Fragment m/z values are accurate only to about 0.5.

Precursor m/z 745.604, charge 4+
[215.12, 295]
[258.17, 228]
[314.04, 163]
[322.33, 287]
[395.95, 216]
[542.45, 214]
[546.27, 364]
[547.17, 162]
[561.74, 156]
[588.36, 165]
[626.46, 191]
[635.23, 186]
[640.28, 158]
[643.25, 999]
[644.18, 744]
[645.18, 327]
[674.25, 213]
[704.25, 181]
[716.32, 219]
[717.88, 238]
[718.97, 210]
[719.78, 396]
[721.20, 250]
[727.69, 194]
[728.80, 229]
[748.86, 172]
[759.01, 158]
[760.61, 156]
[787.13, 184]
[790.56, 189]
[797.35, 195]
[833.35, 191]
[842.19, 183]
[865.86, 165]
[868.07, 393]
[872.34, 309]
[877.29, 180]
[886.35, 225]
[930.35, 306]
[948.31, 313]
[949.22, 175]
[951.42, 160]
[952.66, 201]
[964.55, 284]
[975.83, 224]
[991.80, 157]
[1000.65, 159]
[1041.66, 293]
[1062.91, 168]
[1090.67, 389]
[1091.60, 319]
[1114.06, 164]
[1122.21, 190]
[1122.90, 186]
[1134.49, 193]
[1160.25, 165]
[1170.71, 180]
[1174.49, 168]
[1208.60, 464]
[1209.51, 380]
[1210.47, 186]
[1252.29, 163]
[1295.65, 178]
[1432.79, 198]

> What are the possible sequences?
VDVTSSFPM(ox)TETVHHSPAYSFPAATQR
Confidence: near certain, 99%
Runners-up: none in contention

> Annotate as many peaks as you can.
215.12 is b2, 314.04 is b3, 322.33 is y6²⁺, 395.95 is y7²⁺, 546.27 is y5, 547.17 is y5+i, 643.25 is y6, 748.86 is y20³⁺, 790.56 is y7, 833.35 is b8, 877.29 is y8, 886.35 is b16²⁺, 1000.65 is y18²⁺, 1122.90 is y20²⁺, 1160.25 is b21-H2O²⁺, 1208.60 is y11, 1209.51 is y11+i, 1295.65 is y12, 1432.79 is y13

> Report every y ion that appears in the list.
y5, y6, y7, y8, y11, y12, y13, y18 and y20.

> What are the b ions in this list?
b2, b3, b8 and b16.